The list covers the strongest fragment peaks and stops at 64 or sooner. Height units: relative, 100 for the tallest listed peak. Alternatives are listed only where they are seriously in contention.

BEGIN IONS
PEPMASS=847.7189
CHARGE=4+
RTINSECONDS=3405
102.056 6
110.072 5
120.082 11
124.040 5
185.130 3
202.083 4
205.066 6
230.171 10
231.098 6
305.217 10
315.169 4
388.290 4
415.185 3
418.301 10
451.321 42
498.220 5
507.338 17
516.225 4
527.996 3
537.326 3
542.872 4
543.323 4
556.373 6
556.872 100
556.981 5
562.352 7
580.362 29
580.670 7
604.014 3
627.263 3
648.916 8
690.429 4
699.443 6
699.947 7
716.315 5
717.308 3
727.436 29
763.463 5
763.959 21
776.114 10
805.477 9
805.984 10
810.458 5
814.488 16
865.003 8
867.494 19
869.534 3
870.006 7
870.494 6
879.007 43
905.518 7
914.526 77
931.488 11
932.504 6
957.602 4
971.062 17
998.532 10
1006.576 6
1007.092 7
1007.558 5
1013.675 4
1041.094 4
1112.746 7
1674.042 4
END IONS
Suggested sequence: [TMTpro]-IYK[TMTpro]VPSTETEALASNLMGM[Oxidation]FEK[TMTpro] (strong, 85%) or [TMTpro]-IYK[TMTpro]VPSTETEALASNLM[Oxidation]GMFEK[TMTpro] (very weak, 15%)
The fragments leave the site open.
Modified residues: a TMTpro tag on the N-terminus, a TMTpro tag on K3, oxidation on M19 and a TMTpro tag on K22
Mass error: +5.2 ppm
Intensity explained: 81%
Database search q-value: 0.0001
Species: Mus musculus
Observed mass: 3386.846 Da
Marked peaks for the first candidate: 102.056 is imm(E); 120.082 is imm(F); 185.130 is AL internal; 202.083 is SN internal; 205.066 is GM[Oxidation] internal; 231.098 is TE internal; 305.217 is tag ion; 315.169 is SNL internal; 415.185 is PSTE internal; 418.301 is b1; 451.321 is y1; 507.338 is b3²⁺; 556.872 is b4²⁺; 562.352 is y2-H2O; 580.362 is y2; 648.916 is b6²⁺; 690.429 is b7-H2O²⁺; 699.443 is b7²⁺; 699.947 is b7²⁺ isotope; 727.436 is y3; 763.959 is b8²⁺; 805.477 is b9-H2O²⁺; 805.984 is b9-H2O²⁺ isotope; 814.488 is b9²⁺; 867.494 is y5-CH4SO; 870.006 is b10-H2O²⁺; 870.494 is b10-NH3²⁺; 879.007 is b10²⁺; 905.518 is b11-H2O²⁺; 914.526 is b11²⁺; 931.488 is y5; 971.062 is b12²⁺; 998.532 is y6-CH4SO; 1006.576 is b13²⁺; 1013.675 is b3; 1041.094 is b14-H2O²⁺; 1112.746 is b4

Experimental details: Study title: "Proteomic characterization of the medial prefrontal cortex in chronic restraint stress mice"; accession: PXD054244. The sample is from Mus musculus. Sample details: material: medial prefrontal cortex. Enzyme: trypsin. Recorded on Orbitrap Fusion Lumos.